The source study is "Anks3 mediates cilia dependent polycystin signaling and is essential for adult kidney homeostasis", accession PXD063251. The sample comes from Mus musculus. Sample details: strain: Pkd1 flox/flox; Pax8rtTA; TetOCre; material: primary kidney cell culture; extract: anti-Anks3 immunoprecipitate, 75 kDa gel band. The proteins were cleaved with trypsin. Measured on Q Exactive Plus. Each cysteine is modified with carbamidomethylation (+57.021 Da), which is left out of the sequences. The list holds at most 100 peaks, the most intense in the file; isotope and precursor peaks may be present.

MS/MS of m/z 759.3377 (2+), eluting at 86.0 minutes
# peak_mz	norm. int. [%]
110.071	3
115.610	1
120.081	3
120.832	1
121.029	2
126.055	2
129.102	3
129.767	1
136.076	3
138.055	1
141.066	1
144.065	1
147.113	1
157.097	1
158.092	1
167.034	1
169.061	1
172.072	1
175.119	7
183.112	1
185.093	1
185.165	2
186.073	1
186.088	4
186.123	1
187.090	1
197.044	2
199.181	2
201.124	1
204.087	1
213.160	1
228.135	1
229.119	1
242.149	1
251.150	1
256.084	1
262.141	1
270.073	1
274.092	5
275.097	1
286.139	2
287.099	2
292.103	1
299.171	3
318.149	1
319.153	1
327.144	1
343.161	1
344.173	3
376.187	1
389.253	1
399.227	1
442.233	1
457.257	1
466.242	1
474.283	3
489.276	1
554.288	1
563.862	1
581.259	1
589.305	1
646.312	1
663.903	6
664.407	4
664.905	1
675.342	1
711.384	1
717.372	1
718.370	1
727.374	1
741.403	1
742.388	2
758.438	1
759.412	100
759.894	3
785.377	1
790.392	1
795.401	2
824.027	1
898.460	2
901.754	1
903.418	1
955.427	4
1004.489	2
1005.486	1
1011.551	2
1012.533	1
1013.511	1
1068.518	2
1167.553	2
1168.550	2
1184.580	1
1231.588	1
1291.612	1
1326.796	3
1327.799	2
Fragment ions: imm. Y (136.076); y1-NH3 (158.092); b2 (172.072); y1 (175.119); b3-NH3 (270.073); b3 (287.099); y3 (466.242); y6 (795.401); y7 (955.427); y8 (1068.518); y9 (1231.588)
Peptide: NGDYLCTLDYQR
Reliability: 99%
Mods: only the fixed ones
Chemical formula: C64H96N18O23S
Cleavages seen: 7 of 11
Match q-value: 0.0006
Observed mass: 1516.661 Da
Order not fixed by the main ion series: N1-G2, T7-D9, Y10-Q11